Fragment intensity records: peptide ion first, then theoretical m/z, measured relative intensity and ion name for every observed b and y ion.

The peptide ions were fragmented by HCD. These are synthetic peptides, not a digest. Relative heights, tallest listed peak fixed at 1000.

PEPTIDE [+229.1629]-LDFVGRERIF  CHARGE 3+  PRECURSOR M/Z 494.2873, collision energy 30
mass 166.086 abundance 170 ann y1
mass 279.170 abundance 30 ann y2
mass 343.254 abundance 40 ann b1
mass 360.711 abundance 10 ann y5++
mass 389.222 abundance 20 ann y6++
mass 435.271 abundance 40 ann y3
mass 438.756 abundance 110 ann y7++
mass 458.281 abundance 640 ann b2
mass 459.274 abundance 160 ann b6++
mass 512.290 abundance 1000 ann y8++
mass 523.795 abundance 40 ann b7++
mass 564.314 abundance 60 ann y4
mass 569.804 abundance 30 ann y9++
mass 601.846 abundance 20 ann b8++
mass 605.350 abundance 320 ann b3
mass 704.418 abundance 30 ann b4

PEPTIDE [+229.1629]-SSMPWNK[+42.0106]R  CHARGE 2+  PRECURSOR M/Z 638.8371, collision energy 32
mass 175.119 abundance 850 ann y1
mass 317.202 abundance 350 ann b1
mass 345.224 abundance 260 ann y2
mass 404.234 abundance 360 ann b2
mass 535.275 abundance 1000 ann b3
mass 551.781 abundance 130 ann b7++
mass 632.328 abundance 120 ann b4
mass 742.399 abundance 610 ann y5
mass 818.407 abundance 270 ann b5
mass 873.440 abundance 120 ann y6
mass 932.450 abundance 310 ann b6
mass 960.472 abundance 230 ann y7
mass 1102.555 abundance 200 ann b7

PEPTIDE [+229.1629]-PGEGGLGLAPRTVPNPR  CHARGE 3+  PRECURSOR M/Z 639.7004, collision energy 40
mass 175.119 abundance 550 ann y1
mass 272.172 abundance 310 ann y2
mass 384.244 abundance 70 ann b2
mass 386.215 abundance 30 ann y3
mass 468.772 abundance 130 ann y8++
mass 483.267 abundance 480 ann y4
mass 504.291 abundance 50 ann y9++
mass 513.287 abundance 170 ann b3
mass 560.833 abundance 30 ann y10++
mass 570.308 abundance 70 ann b4
mass 582.336 abundance 150 ann y5
mass 589.344 abundance 40 ann y11++
mass 617.859 abundance 90 ann b11++
mass 627.330 abundance 530 ann b5
mass 645.886 abundance 60 ann y12++
mass 668.383 abundance 140 ann b12++
mass 674.396 abundance 50 ann y13++
mass 683.383 abundance 310 ann y6
mass 702.907 abundance 370 ann y14++
mass 717.917 abundance 230 ann b13++
mass 740.414 abundance 180 ann b6
mass 766.443 abundance 80 ann b14++
mass 767.428 abundance 70 ann y15++
mass 795.939 abundance 160 ann y16++
mass 797.435 abundance 1000 ann b7
mass 823.465 abundance 500 ann b15++
mass 839.485 abundance 40 ann y7
mass 871.991 abundance 360 ann b16++
mass 910.520 abundance 290 ann b8
mass 936.537 abundance 50 ann y8
mass 981.557 abundance 240 ann b9
mass 1007.574 abundance 20 ann y9
mass 1078.609 abundance 30 ann b10
mass 1177.680 abundance 50 ann y11

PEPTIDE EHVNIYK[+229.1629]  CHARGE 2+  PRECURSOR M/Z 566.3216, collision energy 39
mass 267.109 abundance 1000 ann b2
mass 366.177 abundance 370 ann b3
mass 376.276 abundance 510 ann y1
mass 480.220 abundance 120 ann b4
mass 539.339 abundance 730 ann y2
mass 652.423 abundance 220 ann y3
mass 766.466 abundance 570 ann y4
mass 865.534 abundance 280 ann y5

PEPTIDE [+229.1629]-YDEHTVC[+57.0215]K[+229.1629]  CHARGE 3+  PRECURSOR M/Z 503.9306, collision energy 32
mass 268.657 abundance 40 ann y2++
mass 376.276 abundance 180 ann y1
mass 387.685 abundance 410 ann b4++
mass 393.234 abundance 10 ann b1
mass 437.244 abundance 30 ann y5++
mass 438.208 abundance 320 ann b5++
mass 487.743 abundance 30 ann b6++
mass 501.766 abundance 50 ann y6++
mass 508.260 abundance 460 ann b2
mass 536.306 abundance 1000 ann y2
mass 559.279 abundance 20 ann y7++
mass 567.758 abundance 20 ann b7++
mass 635.375 abundance 550 ann y3
mass 637.303 abundance 620 ann b3
mass 736.422 abundance 360 ann y4
mass 774.362 abundance 140 ann b4
mass 875.410 abundance 20 ann b5
mass 974.478 abundance 10 ann b6

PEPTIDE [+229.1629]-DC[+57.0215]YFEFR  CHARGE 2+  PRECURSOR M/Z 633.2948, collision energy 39
mass 175.119 abundance 720 ann y1
mass 322.187 abundance 1000 ann y2
mass 345.197 abundance 320 ann b1
mass 451.230 abundance 30 ann y3
mass 505.228 abundance 380 ann b2
mass 598.298 abundance 70 ann y4
mass 668.291 abundance 510 ann b3
mass 761.362 abundance 60 ann y5
mass 815.360 abundance 390 ann b4
mass 921.392 abundance 350 ann y6
mass 944.402 abundance 470 ann b5
mass 1091.471 abundance 60 ann b6

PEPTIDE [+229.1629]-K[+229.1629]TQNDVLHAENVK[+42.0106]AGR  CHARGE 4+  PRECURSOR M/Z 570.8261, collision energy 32
mass 175.119 abundance 50 ann y1
mass 232.140 abundance 50 ann y2
mass 237.145 abundance 10 ann y4++
mass 286.679 abundance 30 ann y5++
mass 294.218 abundance 30 ann b1++
mass 303.178 abundance 140 ann y3
mass 343.701 abundance 20 ann y6++
mass 344.742 abundance 20 ann b2++
mass 408.771 abundance 30 ann b3++
mass 443.741 abundance 30 ann y8++
mass 465.610 abundance 820 ann b8+++
mass 473.283 abundance 300 ann y4
mass 489.289 abundance 380 ann b9+++
mass 512.270 abundance 330 ann y9++
mass 523.306 abundance 860 ann b5++
mass 532.303 abundance 470 ann b10+++
mass 568.812 abundance 30 ann y10++
mass 570.318 abundance 670 ann b11+++
mass 572.352 abundance 190 ann y5
mass 572.840 abundance 640 ann b6++
mass 603.340 abundance 110 ann b12+++
mass 618.346 abundance 60 ann y11++
mass 629.382 abundance 1000 ann b7++
mass 660.042 abundance 30 ann b13+++
mass 683.721 abundance 10 ann b14+++
mass 686.394 abundance 210 ann y6
mass 697.911 abundance 80 ann b8++
mass 702.728 abundance 20 ann b15+++
mass 733.430 abundance 10 ann b9++
mass 815.437 abundance 190 ann y7
mass 854.973 abundance 10 ann b11++
mass 886.474 abundance 220 ann y8
mass 904.507 abundance 20 ann b12++
mass 1023.533 abundance 40 ann y9

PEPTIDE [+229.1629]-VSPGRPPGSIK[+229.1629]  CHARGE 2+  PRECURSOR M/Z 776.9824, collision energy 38
mass 329.239 abundance 590 ann b1
mass 376.276 abundance 460 ann y1
mass 414.263 abundance 80 ann y6++
mass 416.271 abundance 500 ann b2
mass 489.360 abundance 80 ann y2
mass 492.314 abundance 50 ann y7++
mass 569.351 abundance 120 ann y9++
mass 570.345 abundance 40 ann b4
mass 576.392 abundance 40 ann y3
mass 589.348 abundance 40 ann b10++
mass 612.867 abundance 110 ann y10++
mass 633.413 abundance 120 ann y4
mass 726.446 abundance 440 ann b5
mass 730.466 abundance 170 ann y5
mass 827.519 abundance 1000 ann y6
mass 1040.641 abundance 40 ann y8
mass 1137.694 abundance 250 ann y9
mass 1177.689 abundance 50 ann b10
mass 1224.726 abundance 340 ann y10

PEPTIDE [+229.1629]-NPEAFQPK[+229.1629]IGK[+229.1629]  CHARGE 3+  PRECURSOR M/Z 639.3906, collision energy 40
mass 344.213 abundance 1000 ann b1
mass 376.276 abundance 100 ann y1
mass 433.297 abundance 430 ann y2
mass 441.266 abundance 40 ann b2
mass 452.323 abundance 30 ann y4++
mass 500.850 abundance 580 ann y5++
mass 546.381 abundance 280 ann y3
mass 564.879 abundance 80 ann y6++
mass 570.308 abundance 320 ann b3
mass 638.413 abundance 80 ann y7++
mass 641.346 abundance 380 ann b4
mass 673.932 abundance 150 ann y8++
mass 685.895 abundance 120 ann b8++
mass 738.453 abundance 30 ann y9++
mass 742.437 abundance 30 ann b9++
mass 770.948 abundance 10 ann b10++
mass 786.979 abundance 350 ann y10++
mass 788.414 abundance 200 ann b5
mass 903.639 abundance 50 ann y4
mass 916.473 abundance 150 ann b6
mass 1000.692 abundance 260 ann y5
mass 1128.750 abundance 20 ann y6
mass 1275.819 abundance 20 ann y7